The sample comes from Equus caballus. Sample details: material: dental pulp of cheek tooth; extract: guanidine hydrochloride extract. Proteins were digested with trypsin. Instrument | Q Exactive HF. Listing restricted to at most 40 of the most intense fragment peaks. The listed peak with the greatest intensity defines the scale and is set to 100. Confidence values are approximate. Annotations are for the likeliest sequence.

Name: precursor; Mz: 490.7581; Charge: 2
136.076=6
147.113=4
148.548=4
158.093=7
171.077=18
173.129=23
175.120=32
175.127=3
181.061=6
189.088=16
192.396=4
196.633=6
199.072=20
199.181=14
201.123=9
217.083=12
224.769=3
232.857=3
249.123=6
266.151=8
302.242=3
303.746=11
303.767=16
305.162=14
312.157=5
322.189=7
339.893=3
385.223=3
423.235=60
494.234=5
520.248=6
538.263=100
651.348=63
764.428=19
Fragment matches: {"175.12": "y1 +R", "322.19": "y2 +F", "423.24": "y3 +T", "538.26": "y4 +D", "651.35": "y5 +L", "764.43": "y6 +L", "217.08": "b2 +ES", "158.09": "y1-NH3", "305.16": "y2-NH3", "520.25": "y4-H2O", "199.07": "b2-H2O", "312.16": "b3-H2O", "189.09": "a2", "173.13": "internal SL-CO", "201.12": "internal SL", "249.12": "internal TF"}
Peptide: ESLLDTFR 99%
Chemical formula: C43H69N11O15
Monoisotopic mass: 979.4975 Da
Precursor mass error: +4.3 ppm
Explained intensity: 77%
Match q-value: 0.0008
From protein: Protein AMBP (AMBP, A0A5F5PEG5)
Location: 159-166
Species: Equus caballus
Neutral mass: 979.502 Da
Order taken from the database: E1-S2